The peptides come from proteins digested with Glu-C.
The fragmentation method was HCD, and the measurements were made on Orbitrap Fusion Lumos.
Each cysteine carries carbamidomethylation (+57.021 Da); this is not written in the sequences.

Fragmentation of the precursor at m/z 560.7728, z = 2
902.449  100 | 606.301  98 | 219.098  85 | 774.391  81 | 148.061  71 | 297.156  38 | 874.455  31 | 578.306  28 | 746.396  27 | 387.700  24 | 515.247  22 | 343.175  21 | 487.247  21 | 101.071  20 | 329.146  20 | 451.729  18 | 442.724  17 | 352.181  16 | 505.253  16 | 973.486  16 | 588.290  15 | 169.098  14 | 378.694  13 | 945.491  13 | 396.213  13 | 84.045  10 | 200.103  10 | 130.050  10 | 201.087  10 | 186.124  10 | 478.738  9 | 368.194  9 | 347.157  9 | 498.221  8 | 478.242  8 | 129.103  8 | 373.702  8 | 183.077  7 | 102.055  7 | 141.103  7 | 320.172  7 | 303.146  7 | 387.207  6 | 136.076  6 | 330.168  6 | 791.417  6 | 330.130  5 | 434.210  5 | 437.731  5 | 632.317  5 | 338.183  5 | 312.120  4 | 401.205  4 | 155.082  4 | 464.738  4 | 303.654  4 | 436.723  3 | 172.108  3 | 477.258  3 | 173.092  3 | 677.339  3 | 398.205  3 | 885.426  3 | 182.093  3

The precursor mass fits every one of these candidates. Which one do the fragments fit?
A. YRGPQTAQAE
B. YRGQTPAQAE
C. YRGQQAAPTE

B, namely YRGQTPAQAE. Matches among the b and y ions: 11 for A, 15 for B and 6 for C.

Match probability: 0.99
Labelled peaks:
mz,ion
84.045,imm E-18
101.071,imm Q
102.055,imm E
130.050,y1-18
136.076,imm Y
141.103,int. PA-28
148.061,y1
169.098,int. PA
172.108,int. AQ-28
200.103,int. AQ
201.087,y2-18
219.098,y2
297.156,int. PAQ
303.146,b2-17
303.654,b5^2
320.172,b2
329.146,y3-18
330.130,y3-17
343.175,b6-18^2
347.157,y3
352.181,b6^2
368.194,int. PAQA
378.694,b7-18^2
387.700,b7^2
398.205,int. QTPA
442.724,b8-18^2
451.729,b8^2
477.258,a4
478.242,b9-18^2
478.738,b9-17^2
487.247,b9^2
498.221,y5-17
505.253,b4
515.247,y5
578.306,a5
588.290,b5-18
606.301,b5
746.396,a7
774.391,b7
874.455,a8
885.426,b8-17
902.449,b8
945.491,a9
973.486,b9